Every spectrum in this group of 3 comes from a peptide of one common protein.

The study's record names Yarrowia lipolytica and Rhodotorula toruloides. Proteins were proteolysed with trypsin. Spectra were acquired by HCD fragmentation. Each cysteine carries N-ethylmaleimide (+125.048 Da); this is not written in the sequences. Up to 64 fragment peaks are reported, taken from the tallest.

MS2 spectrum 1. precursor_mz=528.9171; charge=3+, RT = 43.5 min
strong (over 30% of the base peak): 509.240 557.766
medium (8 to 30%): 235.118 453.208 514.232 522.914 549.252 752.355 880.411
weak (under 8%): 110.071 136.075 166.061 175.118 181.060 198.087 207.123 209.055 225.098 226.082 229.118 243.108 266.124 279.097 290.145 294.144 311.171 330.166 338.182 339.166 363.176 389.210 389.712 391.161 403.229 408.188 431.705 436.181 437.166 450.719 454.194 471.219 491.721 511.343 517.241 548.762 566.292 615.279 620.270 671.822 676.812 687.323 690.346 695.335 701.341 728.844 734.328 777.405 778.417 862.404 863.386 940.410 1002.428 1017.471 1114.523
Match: QNLDPHQGEYIDR
Estimated confidence: high
Annotated peaks:
175.118 y_1
290.145 y_2
403.229 y_3
566.292 y_4
695.335 y_5
752.355 y_6
880.411 y_7
1017.471 y_8
509.240 y_8++
1114.523 y_9
557.766 y_9++
615.279 y_10++
671.822 y_11++
728.844 y_12++
243.108 b_2
471.219 b_4
862.404 y_7-H2O
863.386 y_7-NH3
431.705 y_7-H2O++
548.762 y_9-H2O++
549.252 y_9-NH3++
225.098 b_2-H2O
226.082 b_2-NH3
338.182 b_3-H2O
339.166 b_3-NH3
453.208 b_4-H2O
454.194 b_4-NH3
687.323 b_6-H2O
408.188 b_7-H2O++
1002.428 b_9-NH3
522.914 parent-H2O+++
207.123 internal-PH-CO
229.118 internal-LD
235.118 internal-PH
266.124 internal-HQ
363.176 internal-PHQ
110.071 H immonium
136.075 Y immonium

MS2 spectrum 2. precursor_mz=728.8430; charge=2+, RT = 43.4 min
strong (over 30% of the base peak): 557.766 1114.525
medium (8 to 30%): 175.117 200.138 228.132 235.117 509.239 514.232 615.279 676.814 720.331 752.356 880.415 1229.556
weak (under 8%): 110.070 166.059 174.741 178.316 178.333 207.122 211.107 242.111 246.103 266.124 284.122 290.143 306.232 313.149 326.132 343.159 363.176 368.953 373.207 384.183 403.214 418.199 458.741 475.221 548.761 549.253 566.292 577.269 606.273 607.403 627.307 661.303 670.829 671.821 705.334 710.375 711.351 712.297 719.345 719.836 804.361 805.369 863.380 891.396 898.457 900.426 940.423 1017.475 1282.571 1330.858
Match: NLDPHQGEYIDR
Estimated confidence: high
Annotated peaks:
175.117 y_1
290.143 y_2
566.292 y_4
752.356 y_6
880.415 y_7
1017.475 y_8
509.239 y_8++
1114.525 y_9
557.766 y_9++
1229.556 y_10
615.279 y_10++
671.821 y_11++
228.132 b_2
343.159 b_3
577.269 b_5
705.334 b_6
891.396 b_8
1282.571 b_11
863.380 y_7-NH3
548.761 y_9-H2O++
549.253 y_9-NH3++
606.273 y_10-H2O++
211.107 b_2-NH3
326.132 b_3-NH3
200.138 a_2
719.836 parent-H2O++
720.331 parent-NH3++
207.122 internal-PH-CO
235.117 internal-PH
266.124 internal-HQ
363.176 internal-PHQ
110.070 H immonium

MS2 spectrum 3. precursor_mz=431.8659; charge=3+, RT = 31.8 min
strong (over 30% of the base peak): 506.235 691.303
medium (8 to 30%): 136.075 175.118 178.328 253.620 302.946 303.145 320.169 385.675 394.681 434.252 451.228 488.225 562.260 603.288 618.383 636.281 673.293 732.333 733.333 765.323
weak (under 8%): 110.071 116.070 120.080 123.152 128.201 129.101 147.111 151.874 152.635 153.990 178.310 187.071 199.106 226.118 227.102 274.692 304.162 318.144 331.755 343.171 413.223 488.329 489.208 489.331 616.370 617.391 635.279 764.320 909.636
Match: YRADPEE[Dehydrated]FER
Estimated confidence: fairly high
Annotated peaks:
175.118 y_1
304.162 y_2
451.228 y_3
226.118 y_3++
562.260 y_4
691.303 y_5
394.681 y_6++
320.169 b_2
506.235 b_4
253.620 b_4++
603.288 b_5
732.333 b_6
673.293 y_5-H2O
385.675 y_6-H2O++
303.145 b_2-NH3
488.225 b_4-H2O
489.208 b_4-NH3
187.071 internal-AD
199.106 internal-PE-CO
227.102 internal-PE
343.171 internal-RAD
120.080 F immonium
136.075 Y immonium

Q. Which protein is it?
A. Eukaryotic translation initiation factor 3 subunit C (NIP1, A0A511KBN6, Rhodotorula toruloides).

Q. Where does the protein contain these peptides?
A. YRADPEEFER (240-249), QNLDPHQGEYIDR (441-453), NLDPHQGEYIDR (442-453).

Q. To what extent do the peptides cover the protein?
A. Residue count: 23 covered of 945 total (2%).